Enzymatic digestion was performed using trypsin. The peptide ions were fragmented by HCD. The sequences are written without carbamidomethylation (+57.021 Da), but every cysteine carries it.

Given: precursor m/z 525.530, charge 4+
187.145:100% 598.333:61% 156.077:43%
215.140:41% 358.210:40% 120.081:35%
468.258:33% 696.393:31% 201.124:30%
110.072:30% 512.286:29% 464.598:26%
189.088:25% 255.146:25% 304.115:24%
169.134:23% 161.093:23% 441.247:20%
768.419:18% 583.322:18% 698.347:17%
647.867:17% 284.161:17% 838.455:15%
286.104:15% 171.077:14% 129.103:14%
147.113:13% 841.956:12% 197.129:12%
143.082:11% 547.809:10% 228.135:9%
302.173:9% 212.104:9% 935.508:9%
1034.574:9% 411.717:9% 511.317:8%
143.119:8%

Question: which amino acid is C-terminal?
That is lysine (K).

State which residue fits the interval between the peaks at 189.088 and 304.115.
It works out to 115.027, which fits aspartate (D) (residue mass 115.027).

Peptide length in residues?
Residues: 20.

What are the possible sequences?
TSDIFGSPVTATSRLAHPNK
Certainty: 0.99

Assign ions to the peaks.
Imm-H 110.072; Imm-F 120.081; y1-18 129.103; y1 147.113; a2 161.093; PV-28 internal 169.134; b2-18 171.077; b2 189.088; PV internal 197.129; VT internal 201.124; PN internal 212.104; SPV internal 284.161; b3-18 286.104; b3 304.115; y3 358.210; y13^3+ 464.598; y9^2+ 512.286; y10^2+ 547.809; y11^2+ 598.333; y12^2+ 647.867; y13^2+ 696.393; y15^2+ 768.419; y16^2+ 841.956

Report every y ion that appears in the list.
y1, y3, y9, y10, y11, y12, y13, y15 and y16.

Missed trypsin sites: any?
Missed cleavages: 1; C-terminal to R14.

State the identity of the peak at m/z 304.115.
mz=304.115; ion=b3; description=the first 3 residues (TSD), charge 1+

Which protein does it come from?
Jupiter microtubule associated homolog 2 (JPT2, Q9H910), residues 91 to 110.